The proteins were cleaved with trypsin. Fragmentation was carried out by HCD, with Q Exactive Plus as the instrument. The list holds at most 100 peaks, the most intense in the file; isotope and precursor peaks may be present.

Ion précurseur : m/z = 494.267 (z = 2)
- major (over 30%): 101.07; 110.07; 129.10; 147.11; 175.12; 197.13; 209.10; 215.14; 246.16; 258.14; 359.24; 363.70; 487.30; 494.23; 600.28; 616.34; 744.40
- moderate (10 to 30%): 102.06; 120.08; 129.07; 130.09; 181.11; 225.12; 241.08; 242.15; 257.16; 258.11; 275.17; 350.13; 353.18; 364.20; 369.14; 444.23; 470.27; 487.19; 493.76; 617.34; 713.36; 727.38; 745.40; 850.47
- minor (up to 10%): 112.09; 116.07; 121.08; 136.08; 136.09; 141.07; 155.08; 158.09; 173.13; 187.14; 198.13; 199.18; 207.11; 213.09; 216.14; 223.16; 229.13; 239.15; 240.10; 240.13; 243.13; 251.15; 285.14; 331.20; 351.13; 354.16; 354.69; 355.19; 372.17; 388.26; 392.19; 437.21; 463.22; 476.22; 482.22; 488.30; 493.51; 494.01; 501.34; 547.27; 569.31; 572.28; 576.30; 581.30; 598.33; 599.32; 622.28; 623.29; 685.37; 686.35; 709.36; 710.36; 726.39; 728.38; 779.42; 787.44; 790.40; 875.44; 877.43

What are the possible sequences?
{"HAYDLIQK": "99%"}

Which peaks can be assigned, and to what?
mz,ion
147.11,y(1)
275.17,y(2)
388.26,y(3)
501.34,y(4)
779.42,y(6)
850.47,y(7)
209.10,b(2)
372.17,b(3)
487.19,b(4)
600.28,b(5)
713.36,b(6)
129.10,y(1)-H2O
130.09,y(1)-NH3
257.16,y(2)-H2O
258.14,y(2)-NH3
354.16,b(3)-H2O
181.11,a(2)
572.28,a(5)
685.37,a(6)
350.13,int AYD
463.22,int AYDL
101.07,Imm-Q
110.07,Imm-H
136.08,Imm-Y